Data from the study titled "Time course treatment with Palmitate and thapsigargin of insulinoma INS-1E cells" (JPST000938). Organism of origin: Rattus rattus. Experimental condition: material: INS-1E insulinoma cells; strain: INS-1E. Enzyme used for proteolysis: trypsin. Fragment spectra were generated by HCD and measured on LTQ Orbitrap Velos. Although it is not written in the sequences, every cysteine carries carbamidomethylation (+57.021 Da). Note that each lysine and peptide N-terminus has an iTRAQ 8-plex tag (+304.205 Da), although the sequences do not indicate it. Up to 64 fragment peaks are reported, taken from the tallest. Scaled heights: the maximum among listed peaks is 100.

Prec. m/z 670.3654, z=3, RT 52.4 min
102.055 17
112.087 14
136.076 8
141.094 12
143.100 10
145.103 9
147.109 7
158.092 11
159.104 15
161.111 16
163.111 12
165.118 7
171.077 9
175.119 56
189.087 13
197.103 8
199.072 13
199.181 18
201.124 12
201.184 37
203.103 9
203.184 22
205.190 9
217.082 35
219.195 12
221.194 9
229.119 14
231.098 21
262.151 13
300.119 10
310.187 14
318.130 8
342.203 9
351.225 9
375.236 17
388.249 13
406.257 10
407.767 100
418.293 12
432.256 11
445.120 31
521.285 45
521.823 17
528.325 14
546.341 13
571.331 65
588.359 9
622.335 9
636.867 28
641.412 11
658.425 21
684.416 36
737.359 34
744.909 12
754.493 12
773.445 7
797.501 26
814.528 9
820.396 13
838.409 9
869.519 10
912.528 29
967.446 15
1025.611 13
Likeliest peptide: TDTDTELDLIGRLSR (99%)
Modifications: only the fixed ones
Calculated monoisotopic mass: 2008.0744 Da
Share of listed intensity explained: 66%
Bond coverage: 12 of 14
Protein: C-1-tetrahydrofolate synthase, cytoplasmic (Mthfd1, P27653)
Measured neutral mass: 2008.074 Da
Labelled peaks: imm. E at 102.055, imm. R-NH3 at 112.087, y1-NH3 at 158.092, y1 at 175.119, internal-DT-CO at 189.087, internal-DT-H2O at 199.072, internal-LS at 201.124, internal-TE-CO at 203.103, internal-DT at 217.082, internal-LD at 229.119, internal-TE at 231.098, y2 at 262.151, internal-TDT-H2O at 300.119, internal-TDT at 318.130, internal-LDL at 342.203, y6^2 at 351.225, y3 at 375.236, b1 at 406.257, y7^2 at 407.767, b2 at 521.285, y9^2 at 521.823, y5-NH3 at 571.331, y5 at 588.359, b3 at 622.335, y11^2 at 636.867, y6-NH3 at 684.416, b4 at 737.359, y13^2 at 744.909, y7-NH3 at 797.501, y7 at 814.528, b5-H2O at 820.396, b5 at 838.409, y8-NH3 at 912.528, b6 at 967.446, y9-NH3 at 1025.611